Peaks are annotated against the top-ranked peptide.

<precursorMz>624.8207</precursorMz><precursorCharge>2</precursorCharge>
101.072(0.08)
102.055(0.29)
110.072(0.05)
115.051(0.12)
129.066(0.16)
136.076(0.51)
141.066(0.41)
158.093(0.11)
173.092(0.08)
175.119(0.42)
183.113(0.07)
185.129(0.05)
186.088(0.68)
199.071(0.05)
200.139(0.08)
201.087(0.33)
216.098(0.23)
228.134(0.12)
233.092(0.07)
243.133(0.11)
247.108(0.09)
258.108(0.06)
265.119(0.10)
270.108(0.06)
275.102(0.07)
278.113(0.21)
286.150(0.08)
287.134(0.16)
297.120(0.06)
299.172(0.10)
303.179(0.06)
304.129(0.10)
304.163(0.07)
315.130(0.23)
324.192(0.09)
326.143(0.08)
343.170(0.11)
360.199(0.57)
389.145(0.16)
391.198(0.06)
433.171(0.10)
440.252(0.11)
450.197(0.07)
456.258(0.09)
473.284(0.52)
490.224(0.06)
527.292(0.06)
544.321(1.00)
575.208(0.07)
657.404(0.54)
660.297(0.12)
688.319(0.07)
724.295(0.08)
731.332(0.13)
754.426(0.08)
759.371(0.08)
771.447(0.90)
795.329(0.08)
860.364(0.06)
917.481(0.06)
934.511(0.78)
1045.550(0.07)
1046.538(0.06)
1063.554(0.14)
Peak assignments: {"imm. Q": 101.072, "imm. E": 102.055, "b(2)+": 115.051, "int(GA)": 129.066, "imm. Y": 136.076, "a(3)+": 158.093, "int(AE-CO)": 173.092, "y(1)+": 175.119, "int(LA)": 185.129, "b(3)+": 186.088, "int(NL-CO)": 200.139, "int(AE)": 201.087, "int(NL)": 228.134, "int(GAE)": 258.108, "int(YN)": 278.113, "y(2)-NH3+": 286.150, "a(4)+": 287.134, "b(4)-H2O+": 297.120, "int(NLA)": 299.172, "y(2)+": 303.179, "b(4)+": 315.130, "y(3)-NH3+": 343.170, "y(3)+": 360.199, "int(YNL)": 391.198, "y(4)-NH3+": 456.258, "y(4)+": 473.284, "y(5)-NH3+": 527.292, "y(5)+": 544.321, "b(6)-NH3+": 575.208, "y(6)+": 657.404, "y(7)-NH3+": 754.426, "y(7)+": 771.447, "y(8)-NH3+": 917.481, "y(8)+": 934.511, "y(9)-H2O+": 1045.550, "y(9)+": 1063.554}
Likeliest peptide: GGAEYNLALGQR [confident, 99%]
Molecular formula: C53H85N17O18 | Monoisotopic mass: 1247.6258 Da | Mass error: +0.8 ppm | Matched intensity: 76% | Bond coverage: 10 of 11 | Protein match: Peptidoglycan-associated lipoprotein (pal, A0ABR4RIK5) | Protein's organism: Bordetella bronchiseptica

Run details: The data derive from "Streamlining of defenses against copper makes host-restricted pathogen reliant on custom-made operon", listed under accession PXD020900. organism=Bordetella bronchiseptica. Recorded for this sample: material: cells; medium: Stainer-Scholte medium. The digest was prepared with trypsin. Run on Q Exactive.